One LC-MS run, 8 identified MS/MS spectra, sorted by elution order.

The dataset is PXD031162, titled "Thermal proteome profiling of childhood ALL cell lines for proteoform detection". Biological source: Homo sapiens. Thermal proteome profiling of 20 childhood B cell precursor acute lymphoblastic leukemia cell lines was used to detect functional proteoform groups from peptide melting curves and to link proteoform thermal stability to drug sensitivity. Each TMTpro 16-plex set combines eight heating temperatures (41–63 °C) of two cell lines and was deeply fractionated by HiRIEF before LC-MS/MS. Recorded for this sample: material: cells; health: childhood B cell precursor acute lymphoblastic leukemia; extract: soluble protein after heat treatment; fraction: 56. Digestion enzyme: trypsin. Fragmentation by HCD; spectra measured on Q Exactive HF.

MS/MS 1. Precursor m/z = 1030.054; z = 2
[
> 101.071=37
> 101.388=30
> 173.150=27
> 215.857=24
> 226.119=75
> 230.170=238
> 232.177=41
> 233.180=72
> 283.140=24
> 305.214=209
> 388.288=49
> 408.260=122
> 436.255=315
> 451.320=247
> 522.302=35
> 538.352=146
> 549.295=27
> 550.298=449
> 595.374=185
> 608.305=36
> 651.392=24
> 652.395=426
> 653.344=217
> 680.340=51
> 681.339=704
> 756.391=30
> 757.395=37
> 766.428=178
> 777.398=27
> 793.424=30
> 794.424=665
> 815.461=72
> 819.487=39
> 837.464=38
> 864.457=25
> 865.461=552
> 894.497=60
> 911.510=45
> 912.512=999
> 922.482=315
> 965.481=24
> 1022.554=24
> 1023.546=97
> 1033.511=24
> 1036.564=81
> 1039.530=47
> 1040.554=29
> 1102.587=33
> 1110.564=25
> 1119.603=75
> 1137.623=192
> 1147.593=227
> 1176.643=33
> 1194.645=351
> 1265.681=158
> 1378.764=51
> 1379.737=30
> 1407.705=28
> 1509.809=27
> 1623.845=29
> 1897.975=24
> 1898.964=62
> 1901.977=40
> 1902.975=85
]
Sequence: [TMTpro]-MNMLAGPQPYGGSK[TMTpro]
How sure: 99%
Could also be: none found
Cleavages seen: 12 of 13
Peak annotations:
[
> 101.071=37 (imm. Q)
> 101.388=30 (?)
> 173.150=27 (?)
> 215.857=24 (?)
> 226.119=75 (internal-PQ)
> 230.170=238 (?)
> 232.177=41 (?)
> 233.180=72 (?)
> 283.140=24 (internal-GPQ)
> 305.214=209 (cleaved tag)
> 388.288=49 (?)
> 408.260=122 (a1)
> 436.255=315 (b1)
> 451.320=247 (y1)
> 522.302=35 (a2)
> 538.352=146 (y2)
> 549.295=27 (?)
> 550.298=449 (b2)
> 595.374=185 (y3)
> 608.305=36 (?)
> 651.392=24 (?)
> 652.395=426 (y4)
> 653.344=217 (a3)
> 680.340=51 (?)
> 681.339=704 (b3)
> 756.391=30 (?)
> 757.395=37 (?)
> 766.428=178 (a4)
> 777.398=27 (b4-NH3)
> 793.424=30 (?)
> 794.424=665 (b4)
> 815.461=72 (y5)
> 819.487=39 (?)
> 837.464=38 (a5)
> 864.457=25 (?)
> 865.461=552 (b5)
> 894.497=60 (y6-H2O)
> 911.510=45 (?)
> 912.512=999 (y6)
> 922.482=315 (b6)
> 965.481=24 (?)
> 1022.554=24 (y7-H2O)
> 1023.546=97 (y7-NH3)
> 1033.511=24 (?)
> 1036.564=81 (?)
> 1039.530=47 (?)
> 1040.554=29 (?)
> 1102.587=33 (?)
> 1110.564=25 (?)
> 1119.603=75 (y8-H2O)
> 1137.623=192 (y8)
> 1147.593=227 (b8)
> 1176.643=33 (y9-H2O)
> 1194.645=351 (y9)
> 1265.681=158 (y10)
> 1378.764=51 (y11)
> 1379.737=30 (?)
> 1407.705=28 (b10)
> 1509.809=27 (y12)
> 1623.845=29 (y13)
> 1897.975=24 (?)
> 1898.964=62 (?)
> 1901.977=40 (?)
> 1902.975=85 (?)
]

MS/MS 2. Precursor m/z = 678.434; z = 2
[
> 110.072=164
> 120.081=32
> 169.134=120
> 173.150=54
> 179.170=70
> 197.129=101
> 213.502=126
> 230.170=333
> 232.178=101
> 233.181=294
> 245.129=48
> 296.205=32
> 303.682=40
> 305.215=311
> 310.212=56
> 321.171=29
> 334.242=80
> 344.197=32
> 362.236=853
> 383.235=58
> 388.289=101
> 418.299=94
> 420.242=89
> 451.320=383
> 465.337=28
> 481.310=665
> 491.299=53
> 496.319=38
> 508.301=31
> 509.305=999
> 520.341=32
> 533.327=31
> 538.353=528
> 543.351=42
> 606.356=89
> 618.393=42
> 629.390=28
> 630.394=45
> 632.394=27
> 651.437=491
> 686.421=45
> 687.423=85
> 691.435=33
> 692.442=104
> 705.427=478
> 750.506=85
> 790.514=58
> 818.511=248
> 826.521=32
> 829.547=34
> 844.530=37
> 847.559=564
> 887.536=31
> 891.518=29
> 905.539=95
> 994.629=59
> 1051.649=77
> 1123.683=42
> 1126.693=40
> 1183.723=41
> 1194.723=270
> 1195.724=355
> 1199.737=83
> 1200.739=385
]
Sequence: [TMTpro]-GFPVLSK[TMTpro]
How sure: 99%
Could also be: none found
Cleavages seen: 6 of 6
Peak annotations:
[
> 110.072=164 (?)
> 120.081=32 (imm. F)
> 169.134=120 (internal-PV-CO)
> 173.150=54 (?)
> 179.170=70 (?)
> 197.129=101 (internal-PV)
> 213.502=126 (?)
> 230.170=333 (?)
> 232.178=101 (?)
> 233.181=294 (?)
> 245.129=48 (internal-FP)
> 296.205=32 (?)
> 303.682=40 (?)
> 305.215=311 (cleaved tag)
> 310.212=56 (internal-PVL)
> 321.171=29 (?)
> 334.242=80 (a1)
> 344.197=32 (internal-FPV)
> 362.236=853 (b1)
> 383.235=58 (?)
> 388.289=101 (?)
> 418.299=94 (?)
> 420.242=89 (?)
> 451.320=383 (y1)
> 465.337=28 (?)
> 481.310=665 (a2)
> 491.299=53 (b2-H2O)
> 496.319=38 (?)
> 508.301=31 (?)
> 509.305=999 (b2)
> 520.341=32 (y2-H2O)
> 533.327=31 (?)
> 538.353=528 (y2)
> 543.351=42 (?)
> 606.356=89 (b3)
> 618.393=42 (?)
> 629.390=28 (?)
> 630.394=45 (?)
> 632.394=27 (?)
> 651.437=491 (y3)
> 686.421=45 (?)
> 687.423=85 (b4-H2O)
> 691.435=33 (?)
> 692.442=104 (?)
> 705.427=478 (b4)
> 750.506=85 (y4)
> 790.514=58 (a5)
> 818.511=248 (b5)
> 826.521=32 (?)
> 829.547=34 (y5-H2O)
> 844.530=37 (?)
> 847.559=564 (y5)
> 887.536=31 (b6-H2O)
> 891.518=29 (?)
> 905.539=95 (b6)
> 994.629=59 (y6)
> 1051.649=77 (?)
> 1123.683=42 (?)
> 1126.693=40 (?)
> 1183.723=41 (?)
> 1194.723=270 (?)
> 1195.724=355 (?)
> 1199.737=83 (?)
> 1200.739=385 (?)
]

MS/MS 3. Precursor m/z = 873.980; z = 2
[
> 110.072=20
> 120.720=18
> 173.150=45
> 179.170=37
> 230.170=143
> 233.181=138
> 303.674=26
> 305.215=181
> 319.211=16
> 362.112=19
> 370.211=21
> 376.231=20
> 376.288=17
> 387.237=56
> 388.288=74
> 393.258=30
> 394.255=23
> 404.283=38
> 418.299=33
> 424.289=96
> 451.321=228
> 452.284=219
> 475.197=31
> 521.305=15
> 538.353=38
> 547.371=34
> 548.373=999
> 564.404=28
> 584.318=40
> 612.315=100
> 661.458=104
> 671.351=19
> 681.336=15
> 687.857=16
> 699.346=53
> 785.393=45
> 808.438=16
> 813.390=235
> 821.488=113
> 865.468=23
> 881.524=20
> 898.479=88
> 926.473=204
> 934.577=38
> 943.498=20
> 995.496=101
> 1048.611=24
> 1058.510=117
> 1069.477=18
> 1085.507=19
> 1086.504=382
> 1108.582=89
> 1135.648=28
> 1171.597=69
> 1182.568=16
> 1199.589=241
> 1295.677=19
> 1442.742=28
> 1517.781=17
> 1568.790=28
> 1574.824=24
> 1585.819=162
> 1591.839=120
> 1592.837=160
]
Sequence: [TMTpro]-FC[Carbamidomethyl]SNLC[Carbamidomethyl]LPK[TMTpro]
How sure: 99%
Could also be: none found
Cleavages seen: 8 of 8
Peak annotations:
[
> 110.072=20 (?)
> 120.720=18 (?)
> 173.150=45 (?)
> 179.170=37 (?)
> 230.170=143 (?)
> 233.181=138 (?)
> 303.674=26 (?)
> 305.215=181 (cleaved tag)
> 319.211=16 (?)
> 362.112=19 (internal-C[Carbamidomethyl]SN)
> 370.211=21 (?)
> 376.231=20 (?)
> 376.288=17 (?)
> 387.237=56 (?)
> 388.288=74 (?)
> 393.258=30 (?)
> 394.255=23 (?)
> 404.283=38 (?)
> 418.299=33 (?)
> 424.289=96 (a1)
> 451.321=228 (y1)
> 452.284=219 (b1)
> 475.197=31 (internal-C[Carbamidomethyl]SNL)
> 521.305=15 (?)
> 538.353=38 (?)
> 547.371=34 (?)
> 548.373=999 (y2)
> 564.404=28 (?)
> 584.318=40 (a2)
> 612.315=100 (b2)
> 661.458=104 (y3)
> 671.351=19 (a3)
> 681.336=15 (b3-H2O)
> 687.857=16 (?)
> 699.346=53 (b3)
> 785.393=45 (a4)
> 808.438=16 (?)
> 813.390=235 (b4)
> 821.488=113 (y4)
> 865.468=23 (prec-NH3 2+)
> 881.524=20 (?)
> 898.479=88 (a5)
> 926.473=204 (b5)
> 934.577=38 (y5)
> 943.498=20 (?)
> 995.496=101 (?)
> 1048.611=24 (y6)
> 1058.510=117 (a6)
> 1069.477=18 (b6-NH3)
> 1085.507=19 (?)
> 1086.504=382 (b6)
> 1108.582=89 (?)
> 1135.648=28 (y7)
> 1171.597=69 (a7)
> 1182.568=16 (b7-NH3)
> 1199.589=241 (b7)
> 1295.677=19 (y8)
> 1442.742=28 (?)
> 1517.781=17 (?)
> 1568.790=28 (?)
> 1574.824=24 (?)
> 1585.819=162 (?)
> 1591.839=120 (?)
> 1592.837=160 (?)
]

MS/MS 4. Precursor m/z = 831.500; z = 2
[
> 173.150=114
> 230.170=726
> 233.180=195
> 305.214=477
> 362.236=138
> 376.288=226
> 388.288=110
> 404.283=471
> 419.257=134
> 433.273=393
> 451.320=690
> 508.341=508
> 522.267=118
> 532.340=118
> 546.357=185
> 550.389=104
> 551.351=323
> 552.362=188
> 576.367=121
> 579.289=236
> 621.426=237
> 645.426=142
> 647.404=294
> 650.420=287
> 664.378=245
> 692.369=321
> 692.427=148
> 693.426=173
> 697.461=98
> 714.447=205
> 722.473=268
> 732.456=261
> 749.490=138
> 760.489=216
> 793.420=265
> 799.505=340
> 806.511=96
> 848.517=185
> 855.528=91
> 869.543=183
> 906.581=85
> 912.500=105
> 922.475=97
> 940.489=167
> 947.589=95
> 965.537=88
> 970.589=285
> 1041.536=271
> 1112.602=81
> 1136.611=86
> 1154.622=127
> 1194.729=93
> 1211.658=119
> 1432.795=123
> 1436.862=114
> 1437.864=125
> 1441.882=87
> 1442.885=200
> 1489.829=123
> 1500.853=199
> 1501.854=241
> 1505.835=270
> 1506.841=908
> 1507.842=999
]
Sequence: [TMTpro]-QIFNGTFVK[TMTpro]
How sure: 90%
Could also be: none found
Cleavages seen: 7 of 8
Peak annotations:
[
> 173.150=114 (?)
> 230.170=726 (?)
> 233.180=195 (?)
> 305.214=477 (cleaved tag)
> 362.236=138 (?)
> 376.288=226 (?)
> 388.288=110 (?)
> 404.283=471 (?)
> 419.257=134 (y5-H2O 2+)
> 433.273=393 (b1)
> 451.320=690 (y1)
> 508.341=508 (?)
> 522.267=118 (?)
> 532.340=118 (?)
> 546.357=185 (b2)
> 550.389=104 (y2)
> 551.351=323 (?)
> 552.362=188 (?)
> 576.367=121 (?)
> 579.289=236 (?)
> 621.426=237 (?)
> 645.426=142 (?)
> 647.404=294 (?)
> 650.420=287 (?)
> 664.378=245 (?)
> 692.369=321 (?)
> 692.427=148 (?)
> 693.426=173 (b3)
> 697.461=98 (y3)
> 714.447=205 (?)
> 722.473=268 (?)
> 732.456=261 (?)
> 749.490=138 (?)
> 760.489=216 (?)
> 793.420=265 (?)
> 799.505=340 (?)
> 806.511=96 (?)
> 848.517=185 (?)
> 855.528=91 (y5)
> 869.543=183 (?)
> 906.581=85 (?)
> 912.500=105 (?)
> 922.475=97 (?)
> 940.489=167 (?)
> 947.589=95 (?)
> 965.537=88 (b6)
> 970.589=285 (?)
> 1041.536=271 (?)
> 1112.602=81 (b7)
> 1136.611=86 (?)
> 1154.622=127 (?)
> 1194.729=93 (?)
> 1211.658=119 (?)
> 1432.795=123 (?)
> 1436.862=114 (?)
> 1437.864=125 (?)
> 1441.882=87 (?)
> 1442.885=200 (?)
> 1489.829=123 (?)
> 1500.853=199 (?)
> 1501.854=241 (?)
> 1505.835=270 (?)
> 1506.841=908 (?)
> 1507.842=999 (?)
]

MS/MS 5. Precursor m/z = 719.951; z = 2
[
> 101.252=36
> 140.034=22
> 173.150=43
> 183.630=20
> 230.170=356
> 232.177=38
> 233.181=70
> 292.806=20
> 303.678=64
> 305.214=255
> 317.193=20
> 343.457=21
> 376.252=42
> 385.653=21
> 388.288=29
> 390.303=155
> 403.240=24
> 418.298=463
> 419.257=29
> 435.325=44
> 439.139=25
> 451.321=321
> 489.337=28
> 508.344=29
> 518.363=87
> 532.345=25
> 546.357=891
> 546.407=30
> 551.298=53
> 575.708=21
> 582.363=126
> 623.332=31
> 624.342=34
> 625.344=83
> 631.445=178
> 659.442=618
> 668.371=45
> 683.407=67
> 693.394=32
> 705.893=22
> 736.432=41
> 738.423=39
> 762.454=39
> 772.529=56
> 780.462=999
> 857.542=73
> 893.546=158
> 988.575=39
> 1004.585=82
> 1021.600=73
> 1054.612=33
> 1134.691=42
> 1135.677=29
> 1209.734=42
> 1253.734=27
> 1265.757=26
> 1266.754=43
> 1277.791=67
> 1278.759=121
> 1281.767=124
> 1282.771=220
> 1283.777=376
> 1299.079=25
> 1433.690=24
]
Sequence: [TMTpro]-LQLPTMK[TMTpro]
How sure: 99%
Could also be: none found
Cleavages seen: 6 of 6
Peak annotations:
[
> 101.252=36 (?)
> 140.034=22 (?)
> 173.150=43 (?)
> 183.630=20 (?)
> 230.170=356 (?)
> 232.177=38 (?)
> 233.181=70 (?)
> 292.806=20 (?)
> 303.678=64 (?)
> 305.214=255 (cleaved tag)
> 317.193=20 (?)
> 343.457=21 (?)
> 376.252=42 (?)
> 385.653=21 (?)
> 388.288=29 (?)
> 390.303=155 (a1)
> 403.240=24 (?)
> 418.298=463 (b1)
> 419.257=29 (?)
> 435.325=44 (?)
> 439.139=25 (?)
> 451.321=321 (y1)
> 489.337=28 (?)
> 508.344=29 (?)
> 518.363=87 (a2)
> 532.345=25 (?)
> 546.357=891 (b2)
> 546.407=30 (?)
> 551.298=53 (?)
> 575.708=21 (?)
> 582.363=126 (y2)
> 623.332=31 (?)
> 624.342=34 (?)
> 625.344=83 (?)
> 631.445=178 (a3)
> 659.442=618 (b3)
> 668.371=45 (?)
> 683.407=67 (y3)
> 693.394=32 (?)
> 705.893=22 (?)
> 736.432=41 (?)
> 738.423=39 (?)
> 762.454=39 (y4-H2O)
> 772.529=56 (?)
> 780.462=999 (y4)
> 857.542=73 (b5)
> 893.546=158 (y5)
> 988.575=39 (b6)
> 1004.585=82 (y6-NH3)
> 1021.600=73 (y6)
> 1054.612=33 (?)
> 1134.691=42 (?)
> 1135.677=29 (?)
> 1209.734=42 (?)
> 1253.734=27 (?)
> 1265.757=26 (?)
> 1266.754=43 (?)
> 1277.791=67 (?)
> 1278.759=121 (?)
> 1281.767=124 (?)
> 1282.771=220 (?)
> 1283.777=376 (?)
> 1299.079=25 (?)
> 1433.690=24 (?)
]

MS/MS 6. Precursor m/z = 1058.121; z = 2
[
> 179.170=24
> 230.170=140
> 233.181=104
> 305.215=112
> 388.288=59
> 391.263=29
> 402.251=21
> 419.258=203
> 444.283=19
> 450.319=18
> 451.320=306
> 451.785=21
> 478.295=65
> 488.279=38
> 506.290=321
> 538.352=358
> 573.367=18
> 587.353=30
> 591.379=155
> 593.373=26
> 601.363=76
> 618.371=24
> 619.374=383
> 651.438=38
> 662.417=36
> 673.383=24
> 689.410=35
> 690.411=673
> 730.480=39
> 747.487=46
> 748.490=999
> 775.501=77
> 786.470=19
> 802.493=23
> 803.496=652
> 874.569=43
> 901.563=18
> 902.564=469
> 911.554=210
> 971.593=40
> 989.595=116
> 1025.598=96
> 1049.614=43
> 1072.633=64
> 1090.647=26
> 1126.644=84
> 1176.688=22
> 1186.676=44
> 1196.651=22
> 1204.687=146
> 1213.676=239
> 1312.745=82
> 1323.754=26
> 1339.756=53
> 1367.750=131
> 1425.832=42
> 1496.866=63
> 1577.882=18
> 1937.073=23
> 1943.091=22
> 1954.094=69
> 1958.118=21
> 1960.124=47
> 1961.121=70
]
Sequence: [TMTpro]-NSIALVSTNYPLSK[TMTpro]
How sure: 99%
Could also be: none found
Cleavages seen: 13 of 13
Peak annotations:
[
> 179.170=24 (?)
> 230.170=140 (?)
> 233.181=104 (?)
> 305.215=112 (cleaved tag)
> 388.288=59 (?)
> 391.263=29 (a1)
> 402.251=21 (?)
> 419.258=203 (b1)
> 444.283=19 (?)
> 450.319=18 (?)
> 451.320=306 (y1)
> 451.785=21 (?)
> 478.295=65 (a2)
> 488.279=38 (b2-H2O)
> 506.290=321 (b2)
> 538.352=358 (y2)
> 573.367=18 (?)
> 587.353=30 (?)
> 591.379=155 (a3)
> 593.373=26 (?)
> 601.363=76 (b3-H2O)
> 618.371=24 (?)
> 619.374=383 (b3)
> 651.438=38 (y3)
> 662.417=36 (a4)
> 673.383=24 (b4-NH3)
> 689.410=35 (?)
> 690.411=673 (b4)
> 730.480=39 (y4-H2O)
> 747.487=46 (?)
> 748.490=999 (y4)
> 775.501=77 (a5)
> 786.470=19 (b5-NH3)
> 802.493=23 (?)
> 803.496=652 (b5)
> 874.569=43 (a6)
> 901.563=18 (?)
> 902.564=469 (b6)
> 911.554=210 (y5)
> 971.593=40 (b7-H2O)
> 989.595=116 (b7)
> 1025.598=96 (y6)
> 1049.614=43 (prec-NH3 2+)
> 1072.633=64 (b8-H2O)
> 1090.647=26 (b8)
> 1126.644=84 (y7)
> 1176.688=22 (a9)
> 1186.676=44 (b9-H2O)
> 1196.651=22 (y8-NH3)
> 1204.687=146 (b9)
> 1213.676=239 (y8)
> 1312.745=82 (y9)
> 1323.754=26 (?)
> 1339.756=53 (a10)
> 1367.750=131 (b10)
> 1425.832=42 (y10)
> 1496.866=63 (y11)
> 1577.882=18 (b12)
> 1937.073=23 (?)
> 1943.091=22 (?)
> 1954.094=69 (?)
> 1958.118=21 (?)
> 1960.124=47 (?)
> 1961.121=70 (?)
]

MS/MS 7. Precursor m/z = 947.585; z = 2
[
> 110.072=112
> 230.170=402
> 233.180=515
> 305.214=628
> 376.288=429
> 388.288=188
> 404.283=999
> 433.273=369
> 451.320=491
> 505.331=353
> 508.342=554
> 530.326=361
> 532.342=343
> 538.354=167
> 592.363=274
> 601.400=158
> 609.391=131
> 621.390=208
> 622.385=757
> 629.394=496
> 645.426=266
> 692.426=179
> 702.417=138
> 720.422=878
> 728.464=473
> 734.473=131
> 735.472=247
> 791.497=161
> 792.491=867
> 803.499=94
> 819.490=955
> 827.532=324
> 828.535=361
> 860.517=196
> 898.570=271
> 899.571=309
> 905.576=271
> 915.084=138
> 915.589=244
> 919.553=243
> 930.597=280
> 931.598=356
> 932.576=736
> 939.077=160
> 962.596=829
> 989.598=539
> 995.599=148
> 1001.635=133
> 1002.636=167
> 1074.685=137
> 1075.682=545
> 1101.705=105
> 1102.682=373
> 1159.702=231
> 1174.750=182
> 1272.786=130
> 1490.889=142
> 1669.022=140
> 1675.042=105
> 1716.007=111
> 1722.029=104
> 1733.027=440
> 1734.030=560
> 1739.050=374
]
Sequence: [TMTpro]-VTSQVLGLGINGK[TMTpro]
How sure: 99%
Could also be: none found
Cleavages seen: 12 of 12
Peak annotations:
[
> 110.072=112 (?)
> 230.170=402 (?)
> 233.180=515 (?)
> 305.214=628 (cleaved tag)
> 376.288=429 (a1)
> 388.288=188 (?)
> 404.283=999 (b1)
> 433.273=369 (?)
> 451.320=491 (y1)
> 505.331=353 (b2)
> 508.342=554 (y2)
> 530.326=361 (?)
> 532.342=343 (?)
> 538.354=167 (?)
> 592.363=274 (b3)
> 601.400=158 (?)
> 609.391=131 (?)
> 621.390=208 (?)
> 622.385=757 (y3)
> 629.394=496 (?)
> 645.426=266 (?)
> 692.426=179 (a4)
> 702.417=138 (b4-H2O)
> 720.422=878 (b4)
> 728.464=473 (?)
> 734.473=131 (?)
> 735.472=247 (y4)
> 791.497=161 (a5)
> 792.491=867 (y5)
> 803.499=94 (?)
> 819.490=955 (b5)
> 827.532=324 (?)
> 828.535=361 (?)
> 860.517=196 (?)
> 898.570=271 (?)
> 899.571=309 (?)
> 905.576=271 (y6)
> 915.084=138 (?)
> 915.589=244 (?)
> 919.553=243 (?)
> 930.597=280 (?)
> 931.598=356 (?)
> 932.576=736 (b6)
> 939.077=160 (prec-NH3 2+)
> 962.596=829 (y7)
> 989.598=539 (b7)
> 995.599=148 (?)
> 1001.635=133 (?)
> 1002.636=167 (?)
> 1074.685=137 (a8)
> 1075.682=545 (y8)
> 1101.705=105 (?)
> 1102.682=373 (b8)
> 1159.702=231 (b9)
> 1174.750=182 (y9)
> 1272.786=130 (b10)
> 1490.889=142 (y12)
> 1669.022=140 (?)
> 1675.042=105 (?)
> 1716.007=111 (?)
> 1722.029=104 (?)
> 1733.027=440 (?)
> 1734.030=560 (?)
> 1739.050=374 (?)
]

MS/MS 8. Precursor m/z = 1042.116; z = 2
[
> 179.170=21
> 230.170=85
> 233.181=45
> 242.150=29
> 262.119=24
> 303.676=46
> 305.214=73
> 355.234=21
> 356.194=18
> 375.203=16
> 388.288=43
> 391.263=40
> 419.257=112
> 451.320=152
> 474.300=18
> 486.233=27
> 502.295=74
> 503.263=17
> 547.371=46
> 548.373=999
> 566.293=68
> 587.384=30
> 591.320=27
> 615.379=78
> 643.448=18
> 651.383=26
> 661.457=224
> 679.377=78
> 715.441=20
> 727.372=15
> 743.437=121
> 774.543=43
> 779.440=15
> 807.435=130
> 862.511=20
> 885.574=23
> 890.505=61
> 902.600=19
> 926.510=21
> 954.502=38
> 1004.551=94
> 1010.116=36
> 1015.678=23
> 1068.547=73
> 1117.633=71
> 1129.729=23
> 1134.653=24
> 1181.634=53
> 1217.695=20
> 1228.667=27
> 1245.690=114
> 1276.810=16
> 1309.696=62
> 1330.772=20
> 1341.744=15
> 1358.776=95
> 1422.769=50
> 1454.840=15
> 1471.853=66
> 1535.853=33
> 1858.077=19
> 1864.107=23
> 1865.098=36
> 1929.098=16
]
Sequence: [TMTpro]-NM[Oxidation]LQFNLQILPK[TMTpro]
How sure: 99%
Could also be: none found
Cleavages seen: 11 of 11
Peak annotations:
[
> 179.170=21 (?)
> 230.170=85 (?)
> 233.181=45 (?)
> 242.150=29 (internal-LQ)
> 262.119=24 (internal-FN)
> 303.676=46 (?)
> 305.214=73 (cleaved tag)
> 355.234=21 (internal-LQI)
> 356.194=18 (internal-NLQ)
> 375.203=16 (internal-FNL)
> 388.288=43 (?)
> 391.263=40 (a1)
> 419.257=112 (b1)
> 451.320=152 (y1)
> 474.300=18 (?)
> 486.233=27 (?)
> 502.295=74 (b2-CH4SO)
> 503.263=17 (internal-LQFN)
> 547.371=46 (?)
> 548.373=999 (y2)
> 566.293=68 (b2)
> 587.384=30 (?)
> 591.320=27 (?)
> 615.379=78 (b3-CH4SO)
> 643.448=18 (y3-H2O)
> 651.383=26 (a3)
> 661.457=224 (y3)
> 679.377=78 (b3)
> 715.441=20 (?)
> 727.372=15 (?)
> 743.437=121 (b4-CH4SO)
> 774.543=43 (y4)
> 779.440=15 (a4)
> 807.435=130 (b4)
> 862.511=20 (?)
> 885.574=23 (y5-NH3)
> 890.505=61 (b5-CH4SO)
> 902.600=19 (y5)
> 926.510=21 (a5)
> 954.502=38 (b5)
> 1004.551=94 (b6-CH4SO)
> 1010.116=36 (prec-CH4SO 2+)
> 1015.678=23 (y6)
> 1068.547=73 (b6)
> 1117.633=71 (b7-CH4SO)
> 1129.729=23 (y7)
> 1134.653=24 (?)
> 1181.634=53 (b7)
> 1217.695=20 (?)
> 1228.667=27 (?)
> 1245.690=114 (b8-CH4SO)
> 1276.810=16 (?)
> 1309.696=62 (b8)
> 1330.772=20 (?)
> 1341.744=15 (?)
> 1358.776=95 (b9-CH4SO)
> 1422.769=50 (b9)
> 1454.840=15 (?)
> 1471.853=66 (b10-CH4SO)
> 1535.853=33 (b10)
> 1858.077=19 (?)
> 1864.107=23 (?)
> 1865.098=36 (?)
> 1929.098=16 (?)
]